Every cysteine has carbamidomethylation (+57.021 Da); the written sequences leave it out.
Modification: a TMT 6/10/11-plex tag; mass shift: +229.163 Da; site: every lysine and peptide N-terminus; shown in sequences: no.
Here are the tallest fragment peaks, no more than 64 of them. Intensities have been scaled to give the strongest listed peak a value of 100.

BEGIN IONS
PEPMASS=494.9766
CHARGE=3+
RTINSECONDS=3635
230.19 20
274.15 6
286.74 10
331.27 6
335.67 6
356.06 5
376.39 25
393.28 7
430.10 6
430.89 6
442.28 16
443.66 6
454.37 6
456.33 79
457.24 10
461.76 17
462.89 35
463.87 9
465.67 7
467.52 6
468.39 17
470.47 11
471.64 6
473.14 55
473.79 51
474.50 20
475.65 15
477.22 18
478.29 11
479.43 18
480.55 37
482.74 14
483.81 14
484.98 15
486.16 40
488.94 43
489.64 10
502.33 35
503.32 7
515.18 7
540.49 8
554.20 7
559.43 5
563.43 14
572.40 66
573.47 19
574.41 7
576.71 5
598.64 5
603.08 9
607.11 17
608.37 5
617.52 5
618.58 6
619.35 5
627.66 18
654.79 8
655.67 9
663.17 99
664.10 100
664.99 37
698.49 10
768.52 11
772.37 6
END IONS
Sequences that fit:
- TGNPVGRPVK (98%)
Elemental formula: C60[13C]8H117N17[15N]2O17
Monoisotopic mass: 1481.9084 Da
Error: -0.3 ppm
Intensity explained: 25%
Backbone bonds with an ion: 5 of 9
From protein: Protein FAM234B (FAM234B, A2RU67)
What each peak is: y3++ 286.74; b1+ 331.27; y1+ 376.39; y5++ 393.28; b7++ 456.33; precursor-H2O+++ 488.94; b3+ 502.33; b3+ M+1 503.32; y3+ 572.40; y3+ M+1 573.47; b5+ 698.49

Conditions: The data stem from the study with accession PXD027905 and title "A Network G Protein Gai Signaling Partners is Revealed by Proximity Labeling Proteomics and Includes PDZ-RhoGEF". Species of origin: Homo sapiens. Protease: trypsin. Fragmentation by CID; spectra measured on Orbitrap Fusion. Fragments were measured at unit resolution, so match them within 0.5 m/z.